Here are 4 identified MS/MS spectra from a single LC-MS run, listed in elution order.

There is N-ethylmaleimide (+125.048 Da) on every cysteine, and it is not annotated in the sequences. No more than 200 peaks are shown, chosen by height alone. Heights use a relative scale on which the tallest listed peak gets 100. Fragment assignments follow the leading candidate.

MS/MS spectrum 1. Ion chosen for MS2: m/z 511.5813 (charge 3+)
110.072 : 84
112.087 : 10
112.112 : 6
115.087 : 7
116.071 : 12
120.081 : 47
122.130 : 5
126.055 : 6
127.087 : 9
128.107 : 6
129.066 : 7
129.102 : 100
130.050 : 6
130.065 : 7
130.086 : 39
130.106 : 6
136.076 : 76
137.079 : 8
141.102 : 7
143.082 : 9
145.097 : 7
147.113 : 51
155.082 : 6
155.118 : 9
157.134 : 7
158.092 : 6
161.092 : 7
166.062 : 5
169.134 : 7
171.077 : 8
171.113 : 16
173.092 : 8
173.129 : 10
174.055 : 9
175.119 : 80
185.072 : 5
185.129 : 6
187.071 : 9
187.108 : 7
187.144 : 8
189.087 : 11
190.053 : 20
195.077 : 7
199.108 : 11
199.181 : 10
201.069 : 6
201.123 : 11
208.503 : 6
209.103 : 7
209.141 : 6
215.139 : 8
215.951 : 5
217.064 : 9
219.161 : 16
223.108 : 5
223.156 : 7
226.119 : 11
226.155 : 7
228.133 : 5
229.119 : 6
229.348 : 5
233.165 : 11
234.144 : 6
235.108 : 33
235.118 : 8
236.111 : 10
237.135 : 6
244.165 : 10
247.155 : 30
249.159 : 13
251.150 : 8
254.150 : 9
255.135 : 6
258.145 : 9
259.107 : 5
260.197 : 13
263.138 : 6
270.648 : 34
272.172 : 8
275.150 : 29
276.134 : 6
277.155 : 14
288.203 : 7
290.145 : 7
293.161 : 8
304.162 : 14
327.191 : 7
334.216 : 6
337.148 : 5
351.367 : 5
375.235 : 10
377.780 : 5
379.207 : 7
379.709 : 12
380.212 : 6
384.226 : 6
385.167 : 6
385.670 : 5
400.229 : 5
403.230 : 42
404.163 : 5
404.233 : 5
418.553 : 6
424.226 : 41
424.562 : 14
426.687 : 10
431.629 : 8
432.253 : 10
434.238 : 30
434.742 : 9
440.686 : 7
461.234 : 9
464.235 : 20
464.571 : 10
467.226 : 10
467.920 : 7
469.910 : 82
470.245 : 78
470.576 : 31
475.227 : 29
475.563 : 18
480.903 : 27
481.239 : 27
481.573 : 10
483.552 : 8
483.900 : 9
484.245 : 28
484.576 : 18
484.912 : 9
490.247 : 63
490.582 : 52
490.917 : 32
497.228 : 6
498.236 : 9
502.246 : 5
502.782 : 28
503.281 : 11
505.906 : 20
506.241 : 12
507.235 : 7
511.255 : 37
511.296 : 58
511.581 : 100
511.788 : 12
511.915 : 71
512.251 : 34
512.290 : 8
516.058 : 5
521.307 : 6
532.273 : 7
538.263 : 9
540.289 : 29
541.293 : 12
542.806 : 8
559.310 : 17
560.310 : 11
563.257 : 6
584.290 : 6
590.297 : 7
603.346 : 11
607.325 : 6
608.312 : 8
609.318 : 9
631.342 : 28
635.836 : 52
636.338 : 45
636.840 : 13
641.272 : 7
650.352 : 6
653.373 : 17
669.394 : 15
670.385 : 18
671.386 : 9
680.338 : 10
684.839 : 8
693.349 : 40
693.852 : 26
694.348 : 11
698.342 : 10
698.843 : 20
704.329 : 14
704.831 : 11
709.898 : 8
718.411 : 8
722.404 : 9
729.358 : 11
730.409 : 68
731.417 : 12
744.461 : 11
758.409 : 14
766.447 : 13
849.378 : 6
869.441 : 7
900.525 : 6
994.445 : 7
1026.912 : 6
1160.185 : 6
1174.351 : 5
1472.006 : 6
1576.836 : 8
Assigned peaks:
| m/z | ion |
|---|---|
| 175.119 | y1 |
| 290.145 | y2 |
| 403.230 | y3 |
| 540.289 | y4 |
| 270.648 | y4++ |
| 653.373 | y5 |
| 327.191 | y5++ |
| 542.806 | y8++ |
| 607.325 | y9++ |
| 635.836 | y10++ |
| 424.226 | y10+++ |
| 693.349 | y11++ |
| 440.686 | b7++ |
| 497.228 | b8++ |
| 158.092 | y1-NH3 |
| 684.839 | y11-NH3++ |
| 490.247 | prec-CH4SO+++ |
| 505.906 | prec-NH3+++ |
| 511.581 | prec+++ |
| 379.207 | internal QLH |
| 110.072 | Imm-H |
| 112.087 | Imm-R-NH3 |
| 120.081 | Imm-F |
| 404.233 | y3 isotope |
| 424.562 | y10+++ isotope |
| 490.582 | prec-CH4SO+++ isotope |
| 490.917 | prec-CH4SO+++ 2nd isotope |
| 506.241 | prec-NH3+++ isotope |
| 511.915 | prec+++ isotope |
| 512.251 | prec+++ 2nd isotope |
| 541.293 | y4 isotope |
| 636.338 | y10++ isotope |
| 636.840 | y10++ 2nd isotope |
| 693.852 | y11++ isotope |
| 694.348 | y11++ 2nd isotope |
Peptide: M[+15.9949]DGERFQLHIDR
Confidence in the match: confident
Monoisotopic mass: 1531.7202 Da; Matched intensity: 33%; Bond coverage: 9 of 11; Neutral mass: 1531.722 Da

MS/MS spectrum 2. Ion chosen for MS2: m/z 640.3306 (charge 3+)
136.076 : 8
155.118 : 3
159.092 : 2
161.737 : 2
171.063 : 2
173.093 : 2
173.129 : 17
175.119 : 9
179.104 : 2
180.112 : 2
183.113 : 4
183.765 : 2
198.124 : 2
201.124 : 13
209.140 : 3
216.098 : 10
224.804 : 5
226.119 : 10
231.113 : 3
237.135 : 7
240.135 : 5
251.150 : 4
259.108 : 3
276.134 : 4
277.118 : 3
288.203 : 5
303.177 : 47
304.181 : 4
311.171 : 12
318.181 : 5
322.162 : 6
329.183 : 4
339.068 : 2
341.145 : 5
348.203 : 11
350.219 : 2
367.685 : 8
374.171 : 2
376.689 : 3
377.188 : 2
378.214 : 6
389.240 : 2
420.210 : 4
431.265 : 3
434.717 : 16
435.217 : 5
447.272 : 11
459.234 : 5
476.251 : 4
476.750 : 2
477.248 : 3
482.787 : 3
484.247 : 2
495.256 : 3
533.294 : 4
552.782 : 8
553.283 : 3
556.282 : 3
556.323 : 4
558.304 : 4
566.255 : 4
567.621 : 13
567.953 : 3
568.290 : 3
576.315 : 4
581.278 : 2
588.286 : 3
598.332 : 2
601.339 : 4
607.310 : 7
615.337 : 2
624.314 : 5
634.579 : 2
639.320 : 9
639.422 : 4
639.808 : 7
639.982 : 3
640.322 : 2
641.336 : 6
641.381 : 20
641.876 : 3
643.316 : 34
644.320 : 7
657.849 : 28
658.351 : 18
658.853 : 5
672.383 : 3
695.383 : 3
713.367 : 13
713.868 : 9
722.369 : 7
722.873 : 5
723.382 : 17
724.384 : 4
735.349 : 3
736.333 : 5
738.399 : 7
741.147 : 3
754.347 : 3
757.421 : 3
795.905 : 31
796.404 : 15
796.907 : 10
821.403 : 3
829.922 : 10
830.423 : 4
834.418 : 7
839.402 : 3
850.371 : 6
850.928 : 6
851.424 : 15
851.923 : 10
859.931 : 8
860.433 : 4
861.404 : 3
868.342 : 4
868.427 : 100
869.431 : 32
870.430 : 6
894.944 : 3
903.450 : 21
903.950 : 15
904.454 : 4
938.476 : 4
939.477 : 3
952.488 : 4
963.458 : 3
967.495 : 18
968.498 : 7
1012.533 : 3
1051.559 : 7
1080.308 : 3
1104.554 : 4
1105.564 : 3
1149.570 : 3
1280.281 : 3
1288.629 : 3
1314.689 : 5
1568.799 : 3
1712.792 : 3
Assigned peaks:
| m/z | ion |
|---|---|
| 175.119 | y1 |
| 303.177 | y2 |
| 643.316 | y5 |
| 322.162 | y5++ |
| 868.427 | y7 |
| 434.717 | y7++ |
| 967.495 | y8 |
| 484.247 | y8++ |
| 1104.554 | y9 |
| 552.782 | y9++ |
| 1314.689 | y11 |
| 657.849 | y11++ |
| 722.369 | y12++ |
| 795.905 | y13++ |
| 859.931 | y14++ |
| 903.450 | y15++ |
| 201.124 | b2 |
| 329.183 | b3 |
| 476.251 | b4 |
| 952.488 | b8 |
| 1051.559 | b9 |
| 754.347 | y6-NH3 |
| 713.367 | y12-H2O++ |
| 850.928 | y14-H2O++ |
| 851.424 | y14-NH3++ |
| 894.944 | y15-NH3++ |
| 183.113 | b2-H2O |
| 311.171 | b3-H2O |
| 173.129 | a2 |
| 198.124 | internal PQ-CO |
| 209.140 | internal HV-CO |
| 216.098 | internal SQ |
| 226.119 | internal PQ |
| 237.135 | internal HV |
| 251.150 | internal LH |
| 259.108 | internal FE-H2O |
| 276.134 | internal QF |
| 277.118 | internal FE |
| 341.145 | internal PQD |
| 348.203 | internal PLH |
| 350.219 | internal LHV |
| 374.171 | internal FEP |
| 447.272 | internal PLHV |
| 477.248 | internal EPLH |
| 566.255 | internal PQPQD |
| 672.383 | internal PLHVPQ |
| 304.181 | y2 isotope |
| 435.217 | y7++ isotope |
| 553.283 | y9++ isotope |
| 644.320 | y5 isotope |
| 658.351 | y11++ isotope |
| 658.853 | y11++ 2nd isotope |
| 713.868 | y12-H2O++ isotope |
| 722.873 | y12++ isotope |
| 796.404 | y13++ isotope |
| 796.907 | y13++ 2nd isotope |
| 851.923 | y14-NH3++ isotope |
| 860.433 | y14++ isotope |
| 869.431 | y7 isotope |
| 870.430 | y7 2nd isotope |
| 903.950 | y15++ isotope |
| 904.454 | y15++ 2nd isotope |
| 968.498 | y8 isotope |
| 1105.564 | y9 isotope |
Peptide: LSQFEPLHVPQPQDQR
Confidence in the match: confident
Monoisotopic mass: 1917.9697 Da; Matched intensity: 68%; Bond coverage: 11 of 15; Neutral mass: 1917.970 Da

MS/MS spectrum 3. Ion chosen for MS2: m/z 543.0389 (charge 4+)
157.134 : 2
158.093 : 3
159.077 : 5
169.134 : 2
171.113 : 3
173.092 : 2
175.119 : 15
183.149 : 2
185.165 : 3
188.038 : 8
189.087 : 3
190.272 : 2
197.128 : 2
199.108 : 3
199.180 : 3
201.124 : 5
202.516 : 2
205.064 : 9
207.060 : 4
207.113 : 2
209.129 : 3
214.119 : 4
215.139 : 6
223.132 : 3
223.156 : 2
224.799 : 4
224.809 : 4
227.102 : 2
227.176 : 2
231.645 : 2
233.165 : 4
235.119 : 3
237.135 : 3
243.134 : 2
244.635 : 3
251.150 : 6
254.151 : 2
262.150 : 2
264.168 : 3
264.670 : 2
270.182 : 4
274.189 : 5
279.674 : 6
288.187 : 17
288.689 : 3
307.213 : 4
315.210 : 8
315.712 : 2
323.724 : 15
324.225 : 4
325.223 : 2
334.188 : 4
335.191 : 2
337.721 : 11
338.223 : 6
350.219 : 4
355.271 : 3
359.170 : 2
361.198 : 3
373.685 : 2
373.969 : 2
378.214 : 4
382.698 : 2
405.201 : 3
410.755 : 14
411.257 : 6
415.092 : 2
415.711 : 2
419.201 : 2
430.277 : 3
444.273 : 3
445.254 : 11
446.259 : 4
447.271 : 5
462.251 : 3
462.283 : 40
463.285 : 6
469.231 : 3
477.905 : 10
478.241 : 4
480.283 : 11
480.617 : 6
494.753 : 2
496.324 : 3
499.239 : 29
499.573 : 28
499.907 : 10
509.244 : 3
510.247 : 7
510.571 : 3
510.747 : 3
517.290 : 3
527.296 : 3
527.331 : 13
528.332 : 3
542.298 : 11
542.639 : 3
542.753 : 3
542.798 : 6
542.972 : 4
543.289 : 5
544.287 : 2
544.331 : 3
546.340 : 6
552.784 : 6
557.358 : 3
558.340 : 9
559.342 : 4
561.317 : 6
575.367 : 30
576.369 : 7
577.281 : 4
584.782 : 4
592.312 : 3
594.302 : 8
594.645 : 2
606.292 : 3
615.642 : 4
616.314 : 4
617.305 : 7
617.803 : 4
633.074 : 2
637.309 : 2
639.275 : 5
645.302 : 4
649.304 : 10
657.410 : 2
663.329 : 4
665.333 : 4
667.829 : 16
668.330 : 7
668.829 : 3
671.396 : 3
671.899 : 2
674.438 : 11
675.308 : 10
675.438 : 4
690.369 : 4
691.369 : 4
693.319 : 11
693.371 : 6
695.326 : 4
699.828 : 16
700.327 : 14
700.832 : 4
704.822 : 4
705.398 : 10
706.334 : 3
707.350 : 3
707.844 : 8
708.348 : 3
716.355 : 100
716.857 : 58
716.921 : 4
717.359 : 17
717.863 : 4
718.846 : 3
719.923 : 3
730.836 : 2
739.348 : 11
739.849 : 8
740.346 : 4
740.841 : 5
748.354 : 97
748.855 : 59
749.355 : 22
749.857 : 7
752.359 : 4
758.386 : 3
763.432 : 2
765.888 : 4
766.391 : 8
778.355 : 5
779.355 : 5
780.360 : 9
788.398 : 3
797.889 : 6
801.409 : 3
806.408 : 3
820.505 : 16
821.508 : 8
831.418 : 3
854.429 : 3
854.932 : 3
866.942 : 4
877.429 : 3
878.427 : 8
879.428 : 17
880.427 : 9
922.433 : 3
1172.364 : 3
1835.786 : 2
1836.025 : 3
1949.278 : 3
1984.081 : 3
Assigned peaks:
| m/z | ion |
|---|---|
| 175.119 | y1 |
| 361.198 | y2 |
| 637.309 | y4 |
| 584.782 | y8++ |
| 649.304 | y9++ |
| 699.828 | y10++ |
| 748.354 | y11++ |
| 499.239 | y11+++ |
| 797.889 | y12++ |
| 854.429 | y13++ |
| 615.642 | y14+++ |
| 325.223 | b3 |
| 462.283 | b4 |
| 231.645 | b4++ |
| 575.367 | b5 |
| 288.187 | b5++ |
| 674.438 | b6 |
| 337.721 | b6++ |
| 158.093 | y1-NH3 |
| 552.784 | y8-CH4SO++ |
| 617.305 | y9-CH4SO++ |
| 667.829 | y10-CH4SO++ |
| 716.355 | y11-CH4SO++ |
| 739.348 | y11-H2O++ |
| 765.888 | y12-CH4SO++ |
| 209.129 | b2-NH3 |
| 307.213 | b3-H2O |
| 444.273 | b4-H2O |
| 445.254 | b4-NH3 |
| 223.132 | b4-NH3++ |
| 557.358 | b5-H2O |
| 558.340 | b5-NH3 |
| 279.674 | b5-NH3++ |
| 657.410 | b6-NH3 |
| 334.188 | internal PVH |
| 350.219 | internal VHL |
| 447.271 | internal PVHL |
| 546.340 | internal PVHLV |
| 288.689 | b5++ isotope |
| 338.223 | b6++ isotope |
| 446.259 | b4-NH3 isotope |
| 463.285 | b4 isotope |
| 499.573 | y11+++ isotope |
| 499.907 | y11+++ 2nd isotope |
| 559.342 | b5-NH3 isotope |
| 576.369 | b5 isotope |
| 617.803 | y9-CH4SO++ isotope |
| 668.330 | y10-CH4SO++ isotope |
| 668.829 | y10-CH4SO++ 2nd isotope |
| 675.438 | b6 isotope |
| 700.327 | y10++ isotope |
| 700.832 | y10++ 2nd isotope |
| 716.857 | y11-CH4SO++ isotope |
| 717.359 | y11-CH4SO++ 2nd isotope |
| 717.863 | y11-CH4SO++ 3rd isotope |
| 739.849 | y11-H2O++ isotope |
| 740.346 | y11-H2O++ 2nd isotope |
| 748.855 | y11++ isotope |
| 749.355 | y11++ 2nd isotope |
| 749.857 | y11++ 3rd isotope |
| 854.932 | y13++ isotope |
Peptide: KPVHLVPTEM[+15.9949]VEREFWR
Confidence in the match: confident
Monoisotopic mass: 2168.1201 Da; Matched intensity: 58%; Bond coverage: 10 of 16; Neutral mass: 2168.126 Da

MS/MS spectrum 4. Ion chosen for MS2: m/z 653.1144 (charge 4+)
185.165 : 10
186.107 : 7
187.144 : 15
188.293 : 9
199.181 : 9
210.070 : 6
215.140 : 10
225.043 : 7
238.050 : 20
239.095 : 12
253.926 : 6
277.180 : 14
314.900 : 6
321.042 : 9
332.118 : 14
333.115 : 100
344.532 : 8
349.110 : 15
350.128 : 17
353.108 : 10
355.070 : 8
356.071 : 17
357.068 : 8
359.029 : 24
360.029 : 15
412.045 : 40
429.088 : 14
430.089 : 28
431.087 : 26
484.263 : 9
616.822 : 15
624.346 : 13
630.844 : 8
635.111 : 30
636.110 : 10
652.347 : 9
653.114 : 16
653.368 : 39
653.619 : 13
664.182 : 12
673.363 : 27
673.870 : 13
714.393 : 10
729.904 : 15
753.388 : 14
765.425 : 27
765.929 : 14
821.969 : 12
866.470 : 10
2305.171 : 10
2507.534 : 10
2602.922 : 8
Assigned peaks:
| m/z | ion |
|---|---|
| 624.346 | y5 |
| 753.388 | y6 |
| 866.470 | y7 |
| 484.263 | y8++ |
| 616.822 | b11++ |
| 673.363 | b12++ |
| 729.904 | b13++ |
| 765.425 | b14++ |
| 821.969 | b15++ |
| 653.114 | prec++++ |
| 653.368 | prec++++ isotope |
| 653.619 | prec++++ 2nd isotope |
| 673.870 | b12++ isotope |
| 765.929 | b14++ isotope |
Peptide: ARPSIEAHLEQILAITIEASYKR
Confidence in the match: probable
Monoisotopic mass: 2608.4337 Da; Matched intensity: 29%; Bond coverage: 8 of 22; Neutral mass: 2608.428 Da

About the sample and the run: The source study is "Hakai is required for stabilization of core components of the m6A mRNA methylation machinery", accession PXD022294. The sample comes from Drosophila melanogaster. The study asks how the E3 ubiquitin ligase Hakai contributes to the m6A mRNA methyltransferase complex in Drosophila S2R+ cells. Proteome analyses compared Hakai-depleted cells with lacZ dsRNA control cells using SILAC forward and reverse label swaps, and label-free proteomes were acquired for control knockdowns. Sample details: strain: S2R+; material: cells; genotype: control knockdown (lacZ dsRNA). Proteins were digested with trypsin. Fragmentation was carried out by HCD, with Q Exactive Plus as the instrument.